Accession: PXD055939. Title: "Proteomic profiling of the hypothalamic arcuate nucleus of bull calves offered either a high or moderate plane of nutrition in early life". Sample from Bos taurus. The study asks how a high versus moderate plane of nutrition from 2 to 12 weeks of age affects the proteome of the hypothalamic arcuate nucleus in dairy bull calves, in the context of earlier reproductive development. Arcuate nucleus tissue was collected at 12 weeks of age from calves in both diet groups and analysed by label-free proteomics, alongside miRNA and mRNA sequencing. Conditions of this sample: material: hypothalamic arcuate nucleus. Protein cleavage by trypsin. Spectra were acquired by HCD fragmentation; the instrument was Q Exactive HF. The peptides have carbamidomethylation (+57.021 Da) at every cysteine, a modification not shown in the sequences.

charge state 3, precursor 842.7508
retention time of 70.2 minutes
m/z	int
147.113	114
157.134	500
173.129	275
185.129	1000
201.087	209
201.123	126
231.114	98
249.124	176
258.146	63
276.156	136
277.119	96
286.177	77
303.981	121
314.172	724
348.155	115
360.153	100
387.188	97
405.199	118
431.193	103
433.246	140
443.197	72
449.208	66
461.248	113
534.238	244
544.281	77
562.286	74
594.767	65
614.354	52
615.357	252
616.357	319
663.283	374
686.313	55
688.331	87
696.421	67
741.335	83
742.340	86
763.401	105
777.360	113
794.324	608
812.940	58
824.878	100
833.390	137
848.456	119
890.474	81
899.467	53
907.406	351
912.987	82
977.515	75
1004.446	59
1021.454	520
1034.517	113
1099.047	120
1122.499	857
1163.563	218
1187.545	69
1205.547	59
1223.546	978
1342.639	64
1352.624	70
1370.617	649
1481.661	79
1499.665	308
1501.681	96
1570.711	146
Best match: SLEEDQEAVRPLEEENQELLR 0.90
Modified residues: none
Molecular formula: C105H172N30O42
Calculated mass: 2525.2245 Da
Matched intensity: 10%
Bond coverage: 7 of 20
Protein: Nestin (NES, A0AAA9SDR8)
Position in protein: 789-809
Protein's organism: Bos taurus
Residues whose order the peaks leave open: S1-L2, D5-Q6, R10-R21
Fragment matches: 173.129 = a2, 201.123 = b2, 763.401 = y12²⁺, 812.940 = y13²⁺, 848.456 = y14²⁺, 912.987 = y15²⁺, 1034.517 = y17²⁺, 1099.047 = y18²⁺, 1163.563 = y19²⁺
Apparently also in the isolation window: IAEFTTNLMEEEEK (2+, m/z 842.39): 147.113 = y1, 185.129 = b2, 276.156 = y2, 314.172 = b3, 405.199 = y3, 534.238 = y4, 562.286 = b5, 663.283 = y5, 794.324 = y6, 907.406 = y7, 1021.454 = y8, 1122.499 = y9, 1223.546 = y10, 1370.617 = y11, 1499.665 = y12